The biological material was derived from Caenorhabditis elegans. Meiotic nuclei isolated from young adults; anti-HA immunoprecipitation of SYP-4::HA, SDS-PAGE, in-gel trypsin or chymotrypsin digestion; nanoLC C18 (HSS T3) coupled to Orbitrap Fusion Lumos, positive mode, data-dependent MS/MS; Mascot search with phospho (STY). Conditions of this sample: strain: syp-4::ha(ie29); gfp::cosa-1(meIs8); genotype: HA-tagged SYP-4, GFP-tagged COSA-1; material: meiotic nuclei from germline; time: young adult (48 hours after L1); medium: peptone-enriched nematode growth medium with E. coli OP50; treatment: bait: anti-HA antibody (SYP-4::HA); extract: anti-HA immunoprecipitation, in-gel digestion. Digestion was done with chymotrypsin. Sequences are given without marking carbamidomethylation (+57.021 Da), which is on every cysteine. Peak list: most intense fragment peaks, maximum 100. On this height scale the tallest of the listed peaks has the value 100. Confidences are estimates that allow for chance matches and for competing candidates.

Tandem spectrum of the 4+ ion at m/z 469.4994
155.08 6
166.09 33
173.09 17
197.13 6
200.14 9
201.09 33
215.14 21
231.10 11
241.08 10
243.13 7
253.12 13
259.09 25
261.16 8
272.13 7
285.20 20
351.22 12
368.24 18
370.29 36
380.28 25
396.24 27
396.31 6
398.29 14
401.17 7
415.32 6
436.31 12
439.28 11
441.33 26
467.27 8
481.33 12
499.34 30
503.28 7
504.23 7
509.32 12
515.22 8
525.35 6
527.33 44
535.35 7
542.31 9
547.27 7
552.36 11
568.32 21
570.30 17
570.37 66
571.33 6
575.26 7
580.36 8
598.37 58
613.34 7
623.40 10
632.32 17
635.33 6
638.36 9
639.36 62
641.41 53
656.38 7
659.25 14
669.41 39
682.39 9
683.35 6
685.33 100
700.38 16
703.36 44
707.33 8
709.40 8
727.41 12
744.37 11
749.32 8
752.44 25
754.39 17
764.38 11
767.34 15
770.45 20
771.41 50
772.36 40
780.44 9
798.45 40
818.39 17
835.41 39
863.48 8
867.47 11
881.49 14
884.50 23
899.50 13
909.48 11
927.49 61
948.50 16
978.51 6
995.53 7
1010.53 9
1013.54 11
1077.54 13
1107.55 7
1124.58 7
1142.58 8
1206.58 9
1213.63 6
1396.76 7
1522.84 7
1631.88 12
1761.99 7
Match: RKIEAAEEIAERM(ox)AKN - firm, 99%
Mods: oxidation on M13
Elemental formula: C77H135N25O27S
Precursor mass error: +0.3 ppm
Matched intensity: 47%
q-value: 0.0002
Species: Caenorhabditis elegans
Peaks accounted for: 261.16: y2, 635.33: y5, 764.38: y6, 835.41: y7, 948.50: y8, 1077.54: y9, 1206.58: y10, 285.20: b2, 398.29: b3, 527.33: b4, 598.37: b5, 669.41: b6, 798.45: b7, 927.49: b8, 1396.76: b12, 571.33: y5-CH4SO, 700.38: y6-CH4SO, 771.41: y7-CH4SO, 818.39: y7-NH3, 884.50: y8-CH4SO, 1013.54: y9-CH4SO, 1142.58: y10-CH4SO, 1213.63: y11-CH4SO, 380.28: b3-H2O, 509.32: b4-H2O, 580.36: b5-H2O, 780.44: b7-H2O, 909.48: b8-H2O, 370.29: a3, 499.34: a4, 570.37: a5, 641.41: a6, 770.45: a7, 899.50: a8, 272.13: int(EAA), 401.17: int(EAAE), 503.28: int(RM(ox)AK), 504.23: int(AERM(ox))